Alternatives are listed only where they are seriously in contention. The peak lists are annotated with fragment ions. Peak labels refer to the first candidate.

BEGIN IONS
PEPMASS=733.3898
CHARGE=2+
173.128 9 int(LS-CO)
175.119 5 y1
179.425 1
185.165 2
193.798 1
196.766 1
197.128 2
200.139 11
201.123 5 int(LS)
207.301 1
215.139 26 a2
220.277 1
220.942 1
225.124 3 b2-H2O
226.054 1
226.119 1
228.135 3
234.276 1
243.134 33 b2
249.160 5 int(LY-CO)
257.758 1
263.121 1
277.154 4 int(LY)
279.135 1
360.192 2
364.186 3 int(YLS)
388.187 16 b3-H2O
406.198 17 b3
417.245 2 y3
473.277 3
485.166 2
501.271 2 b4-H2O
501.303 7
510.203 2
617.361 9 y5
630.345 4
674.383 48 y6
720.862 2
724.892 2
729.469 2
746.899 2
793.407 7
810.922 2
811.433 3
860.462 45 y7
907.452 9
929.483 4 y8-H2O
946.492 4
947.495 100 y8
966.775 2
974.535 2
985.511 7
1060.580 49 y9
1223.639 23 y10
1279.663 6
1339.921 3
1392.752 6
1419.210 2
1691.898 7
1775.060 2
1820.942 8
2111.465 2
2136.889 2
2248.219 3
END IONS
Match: ELYLSWGSILER
Certainty: 99%
Could also be: n/a
Molecular formula: C68H104N16O20 | Explained intensity: 75% | Organism: Mus musculus | Observed mass: 1464.765 Da

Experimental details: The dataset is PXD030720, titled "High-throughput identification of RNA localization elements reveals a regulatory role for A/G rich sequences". In terms of species, the sample is from Mus musculus. Experimental condition: material: RNA pull-down eluate from differentiated neuronal cell lysate; extract: desthiobiotinylated RNA affinity purification. The protease here was trypsin. What were the spectra measured on? Q Exactive HF. Fragments with a clear isotope pattern were recalculated as singly charged ions.